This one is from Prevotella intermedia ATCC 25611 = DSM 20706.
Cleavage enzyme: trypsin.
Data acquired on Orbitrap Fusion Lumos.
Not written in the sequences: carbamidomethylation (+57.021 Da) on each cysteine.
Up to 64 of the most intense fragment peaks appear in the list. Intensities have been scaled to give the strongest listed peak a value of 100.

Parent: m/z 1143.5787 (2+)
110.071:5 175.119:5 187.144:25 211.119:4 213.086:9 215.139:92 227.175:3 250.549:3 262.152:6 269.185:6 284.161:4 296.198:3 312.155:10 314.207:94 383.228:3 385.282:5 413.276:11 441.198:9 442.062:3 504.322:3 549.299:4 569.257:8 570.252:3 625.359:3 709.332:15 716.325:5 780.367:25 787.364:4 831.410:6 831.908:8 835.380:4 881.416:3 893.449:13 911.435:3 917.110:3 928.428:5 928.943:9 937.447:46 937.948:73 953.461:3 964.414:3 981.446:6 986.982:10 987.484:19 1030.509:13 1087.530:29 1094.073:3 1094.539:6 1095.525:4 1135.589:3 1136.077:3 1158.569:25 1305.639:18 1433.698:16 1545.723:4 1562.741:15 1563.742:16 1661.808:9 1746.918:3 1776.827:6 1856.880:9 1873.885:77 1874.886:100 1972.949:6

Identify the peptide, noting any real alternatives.
TLVVPDVEQFAGHIACSSLSR, 0.99

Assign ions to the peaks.
175.119: y1, 262.152: y2, 549.299: y5, 709.332: y6, 780.367: y7, 893.449: y8, 1030.509: y9, 1087.530: y10, 1158.569: y11, 1305.639: y12, 1433.698: y13, 1562.741: y14, 1661.808: y15, 831.410: y15 2+, 1776.827: y16, 1873.885: y17, 937.447: y17 2+, 1972.949: y18, 986.982: y18 2+, 215.139: b2, 314.207: b3, 413.276: b4, 625.359: b6, 1545.723: y14-NH3, 928.943: y17-NH3 2+, 296.198: b3-H2O, 187.144: a2, 385.282: a4, 213.086: int. PD, 312.155: int. VPD, 441.198: int. PDVE, 569.257: int. PDVEQ, 716.325: int. PDVEQF, 110.071: immonium H, 831.908: y15 2+ 13C, 937.948: y17 2+ 13C, 987.484: y18 2+ 13C, 1563.742: y14 13C, 1874.886: y17 13C

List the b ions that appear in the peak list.
b2, b3, b4 and b6.

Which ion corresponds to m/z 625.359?
That peak, m/z 625.359, is b6: the first 6 residues (TLVVPD), charge 1+.

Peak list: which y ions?
y1, y2, y5, y6, y7, y8, y9, y10, y11, y12, y13, y14, y15, y16, y17 and y18.

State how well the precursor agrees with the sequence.
The deviation from the calculated m/z of 1143.5810 is -2.0 ppm.